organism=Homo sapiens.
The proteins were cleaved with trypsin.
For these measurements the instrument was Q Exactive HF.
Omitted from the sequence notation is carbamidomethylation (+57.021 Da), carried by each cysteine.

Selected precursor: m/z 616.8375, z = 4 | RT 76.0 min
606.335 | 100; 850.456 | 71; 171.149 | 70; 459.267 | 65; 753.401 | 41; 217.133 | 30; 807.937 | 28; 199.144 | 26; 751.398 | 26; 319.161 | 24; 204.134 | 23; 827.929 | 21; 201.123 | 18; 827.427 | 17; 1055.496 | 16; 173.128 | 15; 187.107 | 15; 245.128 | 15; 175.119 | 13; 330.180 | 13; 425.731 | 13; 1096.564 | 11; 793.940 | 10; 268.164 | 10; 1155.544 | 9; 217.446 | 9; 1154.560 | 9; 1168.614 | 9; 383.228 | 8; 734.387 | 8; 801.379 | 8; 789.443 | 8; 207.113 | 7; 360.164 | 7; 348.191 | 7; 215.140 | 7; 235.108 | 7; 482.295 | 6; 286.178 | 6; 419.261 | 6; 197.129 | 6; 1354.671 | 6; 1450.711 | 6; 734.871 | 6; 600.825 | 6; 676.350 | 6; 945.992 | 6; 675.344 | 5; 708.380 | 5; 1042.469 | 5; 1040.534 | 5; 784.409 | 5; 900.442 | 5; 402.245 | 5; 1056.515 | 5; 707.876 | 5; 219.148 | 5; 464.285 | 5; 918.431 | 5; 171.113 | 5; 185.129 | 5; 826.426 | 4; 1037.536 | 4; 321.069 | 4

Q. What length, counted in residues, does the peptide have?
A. Length: 21 residues.

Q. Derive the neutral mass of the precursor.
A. The expression (m/z − 1.00728) × 4 evaluates to 2463.321 Da.

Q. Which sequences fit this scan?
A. LSFVKVDSHFRQGIPFFGQVR, 0.99

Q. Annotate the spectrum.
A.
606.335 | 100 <y5>; 850.456 | 71 <y7>; 171.149 | 70 <unknown>; 459.267 | 65 <y4>; 753.401 | 41 <y6>; 217.133 | 30 <int. PF-CO>; 807.937 | 28 <b14++>; 199.144 | 26 <unknown>; 751.398 | 26 <b13++>; 319.161 | 24 <unknown>; 204.134 | 23 <unknown>; 827.929 | 21 <unknown>; 201.123 | 18 <b2>; 827.427 | 17 <unknown>; 1055.496 | 16 <unknown>; 173.128 | 15 <a2>; 187.107 | 15 <unknown>; 245.128 | 15 <int. PF>; 175.119 | 13 <y1>; 330.180 | 13 <b3-H2O>; 425.731 | 13 <y7++>; 1096.564 | 11 <unknown>; 793.940 | 10 <unknown>; 268.164 | 10 <int. GIP>; 1155.544 | 9 <unknown>; 217.446 | 9 <unknown>; 1154.560 | 9 <unknown>; 1168.614 | 9 <unknown>; 383.228 | 8 <unknown>; 734.387 | 8 <unknown>; 801.379 | 8 <unknown>; 789.443 | 8 <b7>; 207.113 | 7 <int. SF-CO>; 360.164 | 7 <unknown>; 348.191 | 7 <b3>; 215.140 | 7 <unknown>; 235.108 | 7 <int. SF>; 482.295 | 6 <unknown>; 286.178 | 6 <unknown>; 419.261 | 6 <unknown>; 197.129 | 6 <unknown>; 1354.671 | 6 <unknown>; 1450.711 | 6 <unknown>; 734.871 | 6 <unknown>; 600.825 | 6 <unknown>; 676.350 | 6 <unknown>; 945.992 | 6 <unknown>; 675.344 | 5 <unknown>; 708.380 | 5 <unknown>; 1042.469 | 5 <unknown>; 1040.534 | 5 <unknown>; 784.409 | 5 <y20+++>; 900.442 | 5 <unknown>; 402.245 | 5 <y3>; 1056.515 | 5 <unknown>; 707.876 | 5 <unknown>; 219.148 | 5 <unknown>; 464.285 | 5 <unknown>; 918.431 | 5 <unknown>; 171.113 | 5 <int. GI>; 185.129 | 5 <unknown>; 826.426 | 4 <unknown>; 1037.536 | 4 <unknown>; 321.069 | 4 <unknown>

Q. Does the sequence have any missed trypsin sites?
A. The peptide has 2, after K5 and R11.

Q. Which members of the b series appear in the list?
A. b2, b3, b7, b13 and b14.

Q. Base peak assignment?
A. m/z 606.335 corresponds to y5, i.e. the last 5 residues (FGQVR), charge 1+.